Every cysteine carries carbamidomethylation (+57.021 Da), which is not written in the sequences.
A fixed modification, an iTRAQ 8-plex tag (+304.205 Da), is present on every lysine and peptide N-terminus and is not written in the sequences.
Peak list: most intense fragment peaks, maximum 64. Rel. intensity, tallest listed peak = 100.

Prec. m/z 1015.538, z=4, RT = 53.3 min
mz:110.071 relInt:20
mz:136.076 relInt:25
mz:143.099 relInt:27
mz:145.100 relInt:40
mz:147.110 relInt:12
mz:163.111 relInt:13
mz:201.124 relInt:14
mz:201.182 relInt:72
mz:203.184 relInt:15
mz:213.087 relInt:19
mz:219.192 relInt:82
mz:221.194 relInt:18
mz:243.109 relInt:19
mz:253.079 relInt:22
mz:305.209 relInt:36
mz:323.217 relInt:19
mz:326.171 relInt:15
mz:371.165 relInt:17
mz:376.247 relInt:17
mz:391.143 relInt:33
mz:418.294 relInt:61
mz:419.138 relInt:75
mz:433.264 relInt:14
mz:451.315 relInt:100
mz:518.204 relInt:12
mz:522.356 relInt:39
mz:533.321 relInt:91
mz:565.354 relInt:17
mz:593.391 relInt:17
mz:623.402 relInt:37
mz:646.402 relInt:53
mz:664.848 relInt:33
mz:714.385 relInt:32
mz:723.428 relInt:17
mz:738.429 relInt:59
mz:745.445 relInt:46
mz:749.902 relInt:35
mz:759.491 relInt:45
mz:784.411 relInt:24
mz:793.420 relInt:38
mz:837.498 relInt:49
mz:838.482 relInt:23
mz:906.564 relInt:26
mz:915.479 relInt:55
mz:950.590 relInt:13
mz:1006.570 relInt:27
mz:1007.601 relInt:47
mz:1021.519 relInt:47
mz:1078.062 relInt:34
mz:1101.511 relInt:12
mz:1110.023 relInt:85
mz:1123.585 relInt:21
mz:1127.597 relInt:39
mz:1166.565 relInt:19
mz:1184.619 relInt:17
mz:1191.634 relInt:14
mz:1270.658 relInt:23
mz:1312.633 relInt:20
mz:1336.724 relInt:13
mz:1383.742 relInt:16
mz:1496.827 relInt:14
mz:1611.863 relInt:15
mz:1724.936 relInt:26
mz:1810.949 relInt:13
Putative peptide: AVEGCTGVLHVASPFPDLVNQQVEEAGLVDTAK
Probability: 99%
Molecular formula: C164[13C]14H288N46[15N]2O57S
From protein: Uncharacterized oxidoreductase (C7M84_006449, A0A3R7MFJ8)
Marked peaks: y1 451.315, y2 522.356, y3 623.402, y4 738.429, y5 837.498, y6 950.590, y7 1007.601, y10 1336.724, b1 376.247, b9 1191.634, b10^2 664.848, b11^2 714.385, b12^2 749.902, b13^2 793.420, b15^2 915.479, b17^2 1021.519, b18^2 1078.062, b19^2 1127.597, b20^2 1184.619, b13-18^2 784.411, internal-PDL 326.171, internal-NQQ 371.165, imm H 110.071

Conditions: In terms of species, the sample is from Penaeus vannamei. Sample details: material: hepatopancreas; treatment: white spot syndrome virus infection; time: 12 h post infection. The proteins underwent trypsin digestion. Spectrometer: Q Exactive HF.